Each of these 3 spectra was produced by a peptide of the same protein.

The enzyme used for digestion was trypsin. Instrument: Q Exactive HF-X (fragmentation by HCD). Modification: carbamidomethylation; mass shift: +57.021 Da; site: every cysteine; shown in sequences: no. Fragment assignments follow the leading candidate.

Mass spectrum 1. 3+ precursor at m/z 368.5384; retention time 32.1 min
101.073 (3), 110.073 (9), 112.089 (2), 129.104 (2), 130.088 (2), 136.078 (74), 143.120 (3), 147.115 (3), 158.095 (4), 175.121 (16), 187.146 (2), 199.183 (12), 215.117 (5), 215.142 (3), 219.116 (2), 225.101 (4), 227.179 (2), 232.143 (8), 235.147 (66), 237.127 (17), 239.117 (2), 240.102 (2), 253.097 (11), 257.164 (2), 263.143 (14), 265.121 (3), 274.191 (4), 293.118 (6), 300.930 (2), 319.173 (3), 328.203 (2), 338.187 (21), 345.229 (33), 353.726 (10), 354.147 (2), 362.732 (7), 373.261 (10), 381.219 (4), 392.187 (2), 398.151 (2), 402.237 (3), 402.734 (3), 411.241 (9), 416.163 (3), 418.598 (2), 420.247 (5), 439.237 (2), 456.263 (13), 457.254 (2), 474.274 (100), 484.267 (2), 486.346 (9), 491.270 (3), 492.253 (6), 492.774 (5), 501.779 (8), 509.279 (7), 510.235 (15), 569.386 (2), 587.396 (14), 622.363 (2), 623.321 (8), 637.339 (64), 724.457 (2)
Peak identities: 110.073 is H immonium, 112.089 is R-NH3 immonium, 136.078 is Y immonium, 158.095 is y1-NH3, 175.121 is y1, 237.127 is a2, 257.164 is y2-NH3, 265.121 is b2, 274.191 is y2, 353.726 is y6-H2O^2+, 354.147 is internal DHT, 362.732 is y6^2+, 373.261 is y3, 411.241 is y7-H2O^2+, 416.163 is internal YDH, 420.247 is y7^2+, 486.346 is y4, 492.774 is y8-H2O^2+, 501.779 is y8^2+, 569.386 is y5-H2O, 587.396 is y5, 724.457 is y6
Putative peptide: TYDHTIVVR (near certain, 99%)

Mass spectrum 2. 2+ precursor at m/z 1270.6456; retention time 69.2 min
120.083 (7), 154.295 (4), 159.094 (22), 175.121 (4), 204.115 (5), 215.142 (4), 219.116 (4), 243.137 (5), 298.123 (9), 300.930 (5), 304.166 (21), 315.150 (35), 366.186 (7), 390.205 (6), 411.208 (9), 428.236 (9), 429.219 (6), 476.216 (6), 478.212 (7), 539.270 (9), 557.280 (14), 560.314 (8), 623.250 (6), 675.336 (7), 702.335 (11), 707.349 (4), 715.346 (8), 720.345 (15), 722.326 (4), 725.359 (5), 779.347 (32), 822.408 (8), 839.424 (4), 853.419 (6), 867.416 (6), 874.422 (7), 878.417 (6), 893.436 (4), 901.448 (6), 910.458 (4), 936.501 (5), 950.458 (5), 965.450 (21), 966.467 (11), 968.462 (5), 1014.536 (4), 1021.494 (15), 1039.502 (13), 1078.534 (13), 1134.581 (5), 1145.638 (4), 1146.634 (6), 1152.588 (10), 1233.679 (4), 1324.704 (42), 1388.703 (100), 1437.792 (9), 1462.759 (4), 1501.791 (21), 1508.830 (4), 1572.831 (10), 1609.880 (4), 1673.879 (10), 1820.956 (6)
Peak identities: 120.083 is F immonium, 159.094 is W immonium, 175.121 is y1, 215.142 is a2, 243.137 is b2, 304.166 is y2, 315.150 is internal WQ, 411.208 is b3-H2O, 428.236 is internal IWQ, 429.219 is b3, 476.216 is y4, 478.212 is internal WQY, 539.270 is b4-H2O, 557.280 is b4, 623.250 is y5, 702.335 is b5-H2O, 715.346 is y7-CH4SO, 720.345 is b5, 722.326 is y6, 779.347 is y7, 839.424 is a6, 867.416 is b6, 878.417 is y8, 901.448 is y9-CH4SO, 950.458 is b7-H2O, 965.450 is y9, 968.462 is b7, 1014.536 is y10-CH4SO, 1021.494 is b8-H2O, 1039.502 is b8, 1078.534 is y10, 1134.581 is b9-H2O, 1152.588 is b9, 1324.704 is y13-CH4SO, 1388.703 is y13, 1437.792 is y14-CH4SO, 1462.759 is b12, 1501.791 is y14, 1508.830 is y15-CH4SO, 1572.831 is y15, 1609.880 is y16-CH4SO, 1673.879 is y16, 1820.956 is y17
Putative peptide: EIWQYFTALPNVLSVGVM[+15.9949]GDER (near certain, 99%)

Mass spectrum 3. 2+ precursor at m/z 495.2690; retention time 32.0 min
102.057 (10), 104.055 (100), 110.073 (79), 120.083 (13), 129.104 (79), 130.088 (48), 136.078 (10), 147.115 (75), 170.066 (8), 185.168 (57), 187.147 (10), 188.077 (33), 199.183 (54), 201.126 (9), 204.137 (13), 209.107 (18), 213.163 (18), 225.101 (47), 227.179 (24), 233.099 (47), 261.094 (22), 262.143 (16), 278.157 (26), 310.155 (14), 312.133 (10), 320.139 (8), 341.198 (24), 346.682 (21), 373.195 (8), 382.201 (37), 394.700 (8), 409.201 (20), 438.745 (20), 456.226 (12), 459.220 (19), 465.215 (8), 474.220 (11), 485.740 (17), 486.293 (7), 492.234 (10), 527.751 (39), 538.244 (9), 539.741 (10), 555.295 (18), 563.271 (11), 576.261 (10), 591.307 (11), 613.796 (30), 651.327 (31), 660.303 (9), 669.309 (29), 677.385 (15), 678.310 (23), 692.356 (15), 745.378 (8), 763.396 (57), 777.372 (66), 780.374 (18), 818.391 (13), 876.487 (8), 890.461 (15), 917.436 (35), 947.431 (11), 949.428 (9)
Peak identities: 102.057 is E immonium, 129.104 is y1-H2O, 130.088 is y1-NH3, 147.115 is y1, 185.168 is a2, 213.163 is b2, 262.143 is y2, 492.234 is y4, 591.307 is y5, 777.372 is y7, 890.461 is y8
Putative peptide: VLGEVTEDK (near certain, 99%)
Probably co-isolated: METAHHEIEMMK/3 at m/z 496.23, with 261.094 is b2, 278.157 is y2, 409.201 is y3, 538.244 is y4, 651.327 is y5, 780.374 is y6, 917.436 is y7, 949.428 is b8

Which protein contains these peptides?
GMP synthase [glutamine-hydrolyzing] (guaA, A0A1D2LS55, Brochothrix thermosphacta).

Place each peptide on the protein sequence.
VLGEVTEDK (398-406), EIWQYFTALPNVLSVGVMGDER (429-450), TYDHTIVVR (451-459).

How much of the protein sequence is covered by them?
covered=40; length=511 residues; coverage=8%